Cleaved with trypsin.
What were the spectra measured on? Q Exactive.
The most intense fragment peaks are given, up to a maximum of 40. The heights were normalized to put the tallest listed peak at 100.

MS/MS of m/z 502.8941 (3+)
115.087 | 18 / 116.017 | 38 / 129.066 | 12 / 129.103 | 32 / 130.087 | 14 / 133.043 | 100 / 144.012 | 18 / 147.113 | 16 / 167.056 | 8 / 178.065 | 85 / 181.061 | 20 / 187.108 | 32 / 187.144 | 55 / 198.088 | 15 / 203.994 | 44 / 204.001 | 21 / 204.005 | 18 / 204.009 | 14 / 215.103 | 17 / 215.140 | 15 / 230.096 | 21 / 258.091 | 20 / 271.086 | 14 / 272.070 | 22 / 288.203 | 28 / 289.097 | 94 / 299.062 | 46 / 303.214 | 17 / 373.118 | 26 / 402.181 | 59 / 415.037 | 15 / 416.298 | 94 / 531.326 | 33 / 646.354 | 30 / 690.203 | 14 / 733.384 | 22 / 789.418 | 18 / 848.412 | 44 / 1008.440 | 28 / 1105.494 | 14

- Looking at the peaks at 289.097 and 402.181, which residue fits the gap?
  A difference of 113.084 is observed; it matches leucine or isoleucine (L/I), residue mass 113.084.

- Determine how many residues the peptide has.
  The peptide is 12 residues long.

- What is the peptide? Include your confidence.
  C(cam)QLPC(cam)DSDDIRK
How sure: very high

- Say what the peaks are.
    147.113 y1
  303.214 y2
  416.298 y3
  531.326 y4
  646.354 y5
  733.384 y6
  848.412 y7
  1008.440 y8
  1105.494 y9
  289.097 b2
  402.181 b3
  129.103 y1-H2O
  130.087 y1-NH3
  271.086 b2-H2O
  272.070 b2-NH3
  133.043 a1
  230.096 int PC(cam)-CO
  258.091 int PC(cam)
  373.118 int PC(cam)D
  690.203 int PC(cam)DSDD

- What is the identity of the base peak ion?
  At m/z 133.043 the ion is a1, which denotes the first residue (C), charge 1+, minus CO.

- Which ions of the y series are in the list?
  y1, y2, y3, y4, y5, y6, y7, y8 and y9.

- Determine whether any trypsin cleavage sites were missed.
  1 found, after R11.

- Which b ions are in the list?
  b2 and b3.